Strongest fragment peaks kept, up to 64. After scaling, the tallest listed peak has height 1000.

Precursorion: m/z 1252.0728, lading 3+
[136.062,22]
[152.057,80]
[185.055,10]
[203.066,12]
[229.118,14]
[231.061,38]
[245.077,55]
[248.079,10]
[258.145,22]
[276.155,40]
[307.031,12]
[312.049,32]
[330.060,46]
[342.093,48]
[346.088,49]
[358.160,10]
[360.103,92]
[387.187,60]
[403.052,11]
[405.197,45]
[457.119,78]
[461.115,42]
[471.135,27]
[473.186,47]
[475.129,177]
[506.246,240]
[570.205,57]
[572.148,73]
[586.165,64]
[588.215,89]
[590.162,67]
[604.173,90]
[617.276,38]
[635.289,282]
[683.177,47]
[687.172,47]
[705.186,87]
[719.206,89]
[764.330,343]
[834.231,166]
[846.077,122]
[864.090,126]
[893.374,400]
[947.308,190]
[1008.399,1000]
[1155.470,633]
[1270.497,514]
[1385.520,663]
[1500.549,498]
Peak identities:
internal DD-CO 203.066
b2 229.118
internal DD 231.061
internal DE 245.077
y2-H2O 258.145
y2 276.155
internal DED-H2O 342.093
internal DDD 346.088
b3 358.160
internal DED 360.103
y3-H2O 387.187
y3 405.197
internal DDDD 461.115
b4 473.186
internal DEDD 475.129
y4 506.246
b5-H2O 570.205
b5 588.215
y5-H2O 617.276
y5 635.289
y6 764.330
y7 893.374
b8 947.308
y8 1008.399
y9 1155.470
y10 1270.497
y11 1385.520
y12 1500.549
Call: LDEDDEDDDEDDEDDEDDDDDDFDEEETEEK (prob. 0.99)
Formula: C143H196N32O87 | Intensity explained: 81% | Backbone bonds with an ion: 16 of 30 | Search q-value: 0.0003 | Observed mass: 3753.197 Da

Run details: Sample organism: Mus musculus. Enzyme used for proteolysis: trypsin. These spectra were measured on Q Exactive Plus.